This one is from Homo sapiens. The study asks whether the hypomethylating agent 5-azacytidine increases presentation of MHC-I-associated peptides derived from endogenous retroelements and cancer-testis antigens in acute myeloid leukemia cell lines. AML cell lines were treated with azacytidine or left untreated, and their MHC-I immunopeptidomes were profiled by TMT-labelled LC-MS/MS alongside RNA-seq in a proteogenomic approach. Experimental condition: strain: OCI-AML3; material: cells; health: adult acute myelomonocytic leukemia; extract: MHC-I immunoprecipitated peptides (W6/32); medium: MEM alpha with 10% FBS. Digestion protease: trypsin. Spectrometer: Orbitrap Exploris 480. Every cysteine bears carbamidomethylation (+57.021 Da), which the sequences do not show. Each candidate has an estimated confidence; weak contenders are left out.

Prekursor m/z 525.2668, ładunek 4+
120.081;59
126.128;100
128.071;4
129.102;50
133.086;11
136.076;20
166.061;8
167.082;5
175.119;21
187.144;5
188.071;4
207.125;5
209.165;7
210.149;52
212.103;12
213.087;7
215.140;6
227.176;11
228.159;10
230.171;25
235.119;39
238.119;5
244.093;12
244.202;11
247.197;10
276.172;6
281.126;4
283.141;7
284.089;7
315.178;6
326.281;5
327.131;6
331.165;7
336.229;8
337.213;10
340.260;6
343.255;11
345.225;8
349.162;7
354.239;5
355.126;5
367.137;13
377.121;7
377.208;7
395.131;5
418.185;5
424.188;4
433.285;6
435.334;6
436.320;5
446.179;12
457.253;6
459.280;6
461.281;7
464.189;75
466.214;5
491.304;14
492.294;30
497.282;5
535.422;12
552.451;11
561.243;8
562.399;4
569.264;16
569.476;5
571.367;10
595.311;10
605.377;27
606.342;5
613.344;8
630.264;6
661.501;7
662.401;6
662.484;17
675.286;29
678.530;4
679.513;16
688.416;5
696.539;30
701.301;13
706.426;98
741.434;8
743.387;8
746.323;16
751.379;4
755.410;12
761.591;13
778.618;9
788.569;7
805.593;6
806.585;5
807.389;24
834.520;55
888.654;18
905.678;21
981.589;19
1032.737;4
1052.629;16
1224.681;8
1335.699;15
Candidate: PHNDPNAQGDAFKTLFVAR, almost certain, 99%
Modifications: none | Chemical formula: C93H140N28O28 | Matched intensity: 41% | Bonds covered: 15 of 18 | Source protein: U1 small nuclear ribonucleoprotein 70 kDa (SNRNP70, P08621) | Species: Homo sapiens | Specificity: one end was not made by the enzyme
Labelled peaks: [(175.119, "y(1)"), (345.225, "y(3)"), (492.294, "y(4)"), (605.377, "y(5)"), (706.426, "y(6)"), (834.520, "y(7)"), (981.589, "y(8)"), (1052.629, "y(9)"), (1224.681, "y(11)"), (235.119, "b(2)"), (349.162, "b(3)"), (464.189, "b(4)"), (561.243, "b(5)"), (281.126, "b(5)++"), (675.286, "b(6)"), (746.323, "b(7)"), (688.416, "y(6)-H2O"), (1335.699, "y(12)-NH3"), (446.179, "b(4)-H2O"), (207.125, "a(2)"), (244.093, "int(GDA)"), (283.141, "int(PNA)"), (327.131, "int(NDP)"), (367.137, "int(HND)"), (120.081, "imm. F")]